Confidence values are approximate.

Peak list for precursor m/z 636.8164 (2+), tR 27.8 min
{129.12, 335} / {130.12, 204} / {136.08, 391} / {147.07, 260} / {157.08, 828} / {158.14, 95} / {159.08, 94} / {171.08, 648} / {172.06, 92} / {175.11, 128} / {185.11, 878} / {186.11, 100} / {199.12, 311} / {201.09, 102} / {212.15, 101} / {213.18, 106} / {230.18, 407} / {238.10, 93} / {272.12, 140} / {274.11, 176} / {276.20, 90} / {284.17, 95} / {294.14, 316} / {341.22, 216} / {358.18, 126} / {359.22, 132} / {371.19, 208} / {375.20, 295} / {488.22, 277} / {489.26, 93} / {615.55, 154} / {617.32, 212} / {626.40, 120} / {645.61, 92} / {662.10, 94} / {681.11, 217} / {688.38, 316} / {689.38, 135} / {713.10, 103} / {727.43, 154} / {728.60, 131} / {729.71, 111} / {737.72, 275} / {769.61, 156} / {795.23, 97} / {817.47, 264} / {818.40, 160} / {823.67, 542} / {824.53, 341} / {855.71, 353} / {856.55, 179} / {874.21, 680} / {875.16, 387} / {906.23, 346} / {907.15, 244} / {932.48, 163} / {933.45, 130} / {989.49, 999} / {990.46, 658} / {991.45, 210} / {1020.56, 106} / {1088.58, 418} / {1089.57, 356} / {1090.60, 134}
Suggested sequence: ALVGDEAELPCR (confidence 0.99)
Mods: none | Chemical formula: C53H89N15O19S | Calculated mass: 1271.6180 Da | Error: +0.2 ppm | Intensity explained: 40% | Backbone bonds with an ion: 9 of 11 | Taxon: Mus musculus | Order not fixed by the main ion series: A1-L2, P10-C11
Matched peaks:
{129.12, 335} <n/a> / {130.12, 204} <n/a> / {136.08, 391} <n/a> / {147.07, 260} <n/a> / {157.08, 828} <a2 or y1-H2O> / {158.14, 95} <n/a> / {159.08, 94} <n/a> / {171.08, 648} <n/a> / {172.06, 92} <n/a> / {175.11, 128} <y1> / {185.11, 878} <b2> / {186.11, 100} <n/a> / {199.12, 311} <n/a> / {201.09, 102} <n/a> / {212.15, 101} <n/a> / {213.18, 106} <n/a> / {230.18, 407} <n/a> / {238.10, 93} <n/a> / {272.12, 140} <n/a> / {274.11, 176} <n/a> / {276.20, 90} <n/a> / {284.17, 95} <b3> / {294.14, 316} <n/a> / {341.22, 216} <b4> / {358.18, 126} <y3-NH3> / {359.22, 132} <n/a> / {371.19, 208} <n/a> / {375.20, 295} <y3> / {488.22, 277} <y4> / {489.26, 93} <y4 M+1> / {615.55, 154} <n/a> / {617.32, 212} <y5> / {626.40, 120} <n/a> / {645.61, 92} <n/a> / {662.10, 94} <n/a> / {681.11, 217} <n/a> / {688.38, 316} <y6> / {689.38, 135} <y6 M+1> / {713.10, 103} <n/a> / {727.43, 154} <n/a> / {728.60, 131} <n/a> / {729.71, 111} <n/a> / {737.72, 275} <n/a> / {769.61, 156} <n/a> / {795.23, 97} <n/a> / {817.47, 264} <y7> / {818.40, 160} <y7 M+1> / {823.67, 542} <n/a> / {824.53, 341} <n/a> / {855.71, 353} <n/a> / {856.55, 179} <n/a> / {874.21, 680} <n/a> / {875.16, 387} <n/a> / {906.23, 346} <n/a> / {907.15, 244} <n/a> / {932.48, 163} <y8> / {933.45, 130} <n/a> / {989.49, 999} <y9> / {990.46, 658} <y9 M+1> / {991.45, 210} <n/a> / {1020.56, 106} <n/a> / {1088.58, 418} <y10> / {1089.57, 356} <y10 M+1> / {1090.60, 134} <n/a>

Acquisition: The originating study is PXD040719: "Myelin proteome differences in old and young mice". The analysed material came from Mus musculus. Sample details: strain: C57BL/6J; material: sciatic nerve myelin fraction (pooled nerves); extract: myelin isolated by sucrose gradient ultracentrifugation. The enzyme used for digestion was trypsin. Note that the data were acquired on Orbitrap Fusion Lumos with HCD fragmentation. Fragment masses are of low resolution, good to about 0.5 m/z.